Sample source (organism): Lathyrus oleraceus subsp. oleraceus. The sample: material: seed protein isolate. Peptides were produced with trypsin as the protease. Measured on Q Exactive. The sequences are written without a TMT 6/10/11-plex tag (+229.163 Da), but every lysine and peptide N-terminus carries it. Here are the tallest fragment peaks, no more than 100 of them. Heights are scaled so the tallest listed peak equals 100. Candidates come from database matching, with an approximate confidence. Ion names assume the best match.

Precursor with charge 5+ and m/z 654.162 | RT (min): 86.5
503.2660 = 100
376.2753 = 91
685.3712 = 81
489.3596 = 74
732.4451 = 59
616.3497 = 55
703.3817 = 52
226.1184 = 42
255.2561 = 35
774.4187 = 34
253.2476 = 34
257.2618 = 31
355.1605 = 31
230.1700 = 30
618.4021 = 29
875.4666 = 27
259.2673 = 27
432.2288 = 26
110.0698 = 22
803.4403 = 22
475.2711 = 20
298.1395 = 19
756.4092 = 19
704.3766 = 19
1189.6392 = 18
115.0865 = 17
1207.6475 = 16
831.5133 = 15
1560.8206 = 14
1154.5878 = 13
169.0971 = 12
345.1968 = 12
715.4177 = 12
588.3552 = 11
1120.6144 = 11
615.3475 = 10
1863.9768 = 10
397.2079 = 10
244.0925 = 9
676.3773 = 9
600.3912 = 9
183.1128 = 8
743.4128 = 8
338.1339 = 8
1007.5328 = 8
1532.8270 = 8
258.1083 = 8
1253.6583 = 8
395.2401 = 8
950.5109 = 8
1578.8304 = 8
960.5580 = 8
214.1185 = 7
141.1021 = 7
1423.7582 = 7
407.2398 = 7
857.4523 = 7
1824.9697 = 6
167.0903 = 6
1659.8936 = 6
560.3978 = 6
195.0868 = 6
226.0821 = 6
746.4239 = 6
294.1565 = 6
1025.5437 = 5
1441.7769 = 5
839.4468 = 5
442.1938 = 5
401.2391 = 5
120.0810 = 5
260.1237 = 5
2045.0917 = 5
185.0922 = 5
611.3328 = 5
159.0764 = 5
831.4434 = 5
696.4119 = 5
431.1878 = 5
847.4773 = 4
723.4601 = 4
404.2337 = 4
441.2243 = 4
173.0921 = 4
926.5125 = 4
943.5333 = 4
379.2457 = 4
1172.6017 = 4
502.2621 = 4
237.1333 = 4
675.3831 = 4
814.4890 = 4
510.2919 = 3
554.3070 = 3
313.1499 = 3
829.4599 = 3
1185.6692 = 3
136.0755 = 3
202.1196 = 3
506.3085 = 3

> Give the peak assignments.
{"y1 +K": 376.2753, "y2 +L": 489.3596, "y3 +E": 618.4021, "y4 +N": 732.4451, "y5 +V": 831.5133, "y6 +E": 960.5580, "y8 +PQ": 1185.6692, "b1 +D": 345.1968, "b2 +S": 432.2288, "b3 +A": 503.2660, "b4 +I": 616.3497, "b5 +S": 703.3817, "b6 +A": 774.4187, "b7 +T": 875.4666, "b10 +PAE": 1172.6017, "b13 +VLG": 1441.7769, "b14 +H": 1578.8304, "b15^2+ +V": 839.4468, "b16 +F": 1824.9697, "y3-H2O": 600.3912, "y4-NH3": 715.4177, "y5-NH3": 814.4890, "y6-NH3": 943.5333, "b5-H2O": 685.3712, "b6-H2O": 756.4092, "b7-H2O": 857.4523, "b9-H2O": 1025.5437, "b10-H2O": 1154.5878, "b11-H2O": 1253.6583, "b13-H2O": 1423.7582, "b14-H2O": 1560.8206, "b15-H2O": 1659.8936, "b17-H2O": 1863.9768, "a2": 404.2337, "a3": 475.2711, "a4": 588.3552, "a5": 675.3831, "a6": 746.4239, "a7": 847.4773, "int PA-CO": 141.1021, "int SA": 159.0764, "int PA": 169.0971, "int AT": 173.0921, "int SP": 185.0922, "int GH": 195.0868, "int VN": 214.1185, "int NE-H2O": 226.0821, "int PQ": 226.1184, "int HV": 237.1333, "int NE": 244.0925, "int QE": 258.1083, "int SAT": 260.1237, "int GHV": 294.1565, "int PAE": 298.1395, "int SPQ": 313.1499, "int PQE": 355.1605, "int PAEV": 397.2079, "int VLGH": 407.2398, "int GHVF": 441.2243, "int SPQE": 442.1938, "int PAEVL": 510.2919, "immonium H": 110.0698, "immonium F": 120.0810, "cleaved tag": 230.1700}

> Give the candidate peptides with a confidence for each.
DSAISATPAEVLGHVFGLSPQEVNELK (99%)

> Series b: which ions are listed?
b1, b2, b3, b4, b5, b6, b7, b10, b13, b14, b15 and b16.

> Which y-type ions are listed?
y1, y2, y3, y4, y5, y6 and y8.

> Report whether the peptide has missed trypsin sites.
No missed sites.

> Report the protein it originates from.
Cupin type-1 domain-containing protein (KIW84_032049, A0A9D4XTC5, Pisum sativum), residues 517 to 543.